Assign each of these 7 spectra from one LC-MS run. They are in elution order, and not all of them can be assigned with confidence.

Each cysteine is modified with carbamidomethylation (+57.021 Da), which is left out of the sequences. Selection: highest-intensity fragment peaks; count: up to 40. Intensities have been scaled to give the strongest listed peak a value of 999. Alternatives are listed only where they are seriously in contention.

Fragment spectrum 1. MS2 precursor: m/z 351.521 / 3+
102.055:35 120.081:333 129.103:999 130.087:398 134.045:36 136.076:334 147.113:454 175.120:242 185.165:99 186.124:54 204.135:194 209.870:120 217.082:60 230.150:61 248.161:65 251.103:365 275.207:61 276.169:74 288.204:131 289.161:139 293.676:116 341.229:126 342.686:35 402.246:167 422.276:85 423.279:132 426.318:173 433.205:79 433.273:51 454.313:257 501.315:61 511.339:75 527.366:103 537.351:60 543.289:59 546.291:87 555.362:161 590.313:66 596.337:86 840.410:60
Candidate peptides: none found

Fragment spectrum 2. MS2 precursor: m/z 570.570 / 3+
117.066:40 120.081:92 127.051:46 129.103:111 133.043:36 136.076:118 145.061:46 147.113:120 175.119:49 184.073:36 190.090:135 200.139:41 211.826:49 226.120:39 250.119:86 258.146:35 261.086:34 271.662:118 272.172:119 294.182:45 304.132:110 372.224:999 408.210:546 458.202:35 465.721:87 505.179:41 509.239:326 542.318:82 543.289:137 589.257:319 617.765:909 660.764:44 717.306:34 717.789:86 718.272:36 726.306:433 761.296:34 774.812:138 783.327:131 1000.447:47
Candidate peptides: not identified

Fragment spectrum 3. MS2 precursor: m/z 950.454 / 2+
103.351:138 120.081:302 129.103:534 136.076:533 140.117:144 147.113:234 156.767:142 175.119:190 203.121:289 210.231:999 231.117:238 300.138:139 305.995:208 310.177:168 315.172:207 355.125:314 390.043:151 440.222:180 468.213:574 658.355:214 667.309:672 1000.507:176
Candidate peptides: no reliable match

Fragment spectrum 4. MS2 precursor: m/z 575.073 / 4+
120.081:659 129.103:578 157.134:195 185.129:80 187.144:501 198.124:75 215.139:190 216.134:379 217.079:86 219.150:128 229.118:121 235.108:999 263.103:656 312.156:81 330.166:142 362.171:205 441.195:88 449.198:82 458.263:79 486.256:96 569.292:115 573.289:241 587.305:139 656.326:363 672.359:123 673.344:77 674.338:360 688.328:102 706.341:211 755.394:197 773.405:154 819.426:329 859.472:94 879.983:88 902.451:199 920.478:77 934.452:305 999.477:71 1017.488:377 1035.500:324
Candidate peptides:
* AISPGISTLELDKIAEENIRK	0.60
* anything else	0.40
Identified fragments:
129.103  y1-H2O
157.134  a2
185.129  b2
859.472  y7
879.983  y15++

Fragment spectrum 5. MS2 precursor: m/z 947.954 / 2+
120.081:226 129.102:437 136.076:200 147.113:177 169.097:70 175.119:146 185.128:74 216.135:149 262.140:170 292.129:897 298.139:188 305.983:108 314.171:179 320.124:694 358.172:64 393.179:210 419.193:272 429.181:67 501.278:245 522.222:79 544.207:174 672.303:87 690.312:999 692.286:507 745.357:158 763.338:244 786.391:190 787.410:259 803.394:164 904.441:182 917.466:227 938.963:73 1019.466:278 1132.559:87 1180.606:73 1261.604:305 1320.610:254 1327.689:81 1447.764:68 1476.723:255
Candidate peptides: unassigned

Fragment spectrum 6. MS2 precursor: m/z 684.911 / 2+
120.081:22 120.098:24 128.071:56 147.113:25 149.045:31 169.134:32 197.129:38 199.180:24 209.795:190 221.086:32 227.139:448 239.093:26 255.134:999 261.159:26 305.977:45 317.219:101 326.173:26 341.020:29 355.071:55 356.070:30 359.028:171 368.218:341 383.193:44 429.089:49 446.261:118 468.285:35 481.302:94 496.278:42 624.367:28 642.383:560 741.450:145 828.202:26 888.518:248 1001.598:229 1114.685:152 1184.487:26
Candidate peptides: unknown

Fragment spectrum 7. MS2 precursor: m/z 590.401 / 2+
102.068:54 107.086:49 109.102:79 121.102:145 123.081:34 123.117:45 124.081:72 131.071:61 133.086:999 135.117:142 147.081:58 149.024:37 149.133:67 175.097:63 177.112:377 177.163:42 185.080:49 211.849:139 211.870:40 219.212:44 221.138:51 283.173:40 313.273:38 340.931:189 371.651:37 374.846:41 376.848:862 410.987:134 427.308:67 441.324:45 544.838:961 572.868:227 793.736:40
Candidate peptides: none found

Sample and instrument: The sample material stems from Clostridioides difficile 630. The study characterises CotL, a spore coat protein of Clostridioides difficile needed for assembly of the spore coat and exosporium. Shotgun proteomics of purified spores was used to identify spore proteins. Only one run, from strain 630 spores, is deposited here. Experimental condition: strain: 630; material: spores; extract: total spore proteins, urea 8 M. The protease used was trypsin. Instrument: Q Exactive HF (fragmentation by HCD).